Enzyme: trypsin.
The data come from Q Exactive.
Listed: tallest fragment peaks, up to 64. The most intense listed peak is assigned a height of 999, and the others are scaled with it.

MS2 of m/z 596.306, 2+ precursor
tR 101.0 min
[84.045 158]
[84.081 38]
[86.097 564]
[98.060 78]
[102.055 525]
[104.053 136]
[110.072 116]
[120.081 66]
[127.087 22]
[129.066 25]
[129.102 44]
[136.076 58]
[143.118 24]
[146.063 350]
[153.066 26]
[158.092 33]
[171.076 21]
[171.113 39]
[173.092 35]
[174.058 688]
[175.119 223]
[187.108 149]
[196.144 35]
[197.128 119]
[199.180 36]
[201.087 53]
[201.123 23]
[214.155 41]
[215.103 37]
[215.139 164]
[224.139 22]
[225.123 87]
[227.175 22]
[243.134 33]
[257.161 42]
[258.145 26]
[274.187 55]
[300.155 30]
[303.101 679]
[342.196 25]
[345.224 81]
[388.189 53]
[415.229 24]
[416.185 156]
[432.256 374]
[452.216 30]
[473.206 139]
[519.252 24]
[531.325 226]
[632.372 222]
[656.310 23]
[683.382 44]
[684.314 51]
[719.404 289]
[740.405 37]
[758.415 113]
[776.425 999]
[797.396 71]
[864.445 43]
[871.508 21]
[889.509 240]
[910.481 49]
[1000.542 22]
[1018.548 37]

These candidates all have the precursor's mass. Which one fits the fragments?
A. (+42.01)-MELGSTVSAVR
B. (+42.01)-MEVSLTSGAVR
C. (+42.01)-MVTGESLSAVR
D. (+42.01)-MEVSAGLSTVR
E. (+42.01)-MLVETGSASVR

A
Ion types: b and y; matched: 14 for A, 7 for B, 7 for C, 7 for D and 5 for E.

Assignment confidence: confident
Explained peaks: y1 = 175.119 | y2 = 274.187 | y3 = 345.224 | y4 = 432.256 | y5 = 531.325 | y6 = 632.372 | y7 = 719.404 | y8 = 776.425 | y9 = 889.509 | y10 = 1018.548 | b1 = 174.058 | b2 = 303.101 | b3 = 416.185 | b4 = 473.206 | y1-NH3 = 158.092 | y2-NH3 = 257.161 | y4-NH3 = 415.229 | y8-H2O = 758.415 | y10-H2O = 1000.542 | a1 = 146.063 | a3 = 388.189 | internal-LG-CO = 143.118 | internal-LG = 171.113 | internal-VS = 187.108 | internal-TV = 201.123 | internal-EL-CO = 215.139 | internal-EL-H2O = 225.123 | internal-EL = 243.134 | internal-LGS = 258.145 | internal-ELG = 300.155 | Imm-E-H2O = 84.045 | Imm-L/I = 86.097 | Imm-E = 102.055 | Imm-M = 104.053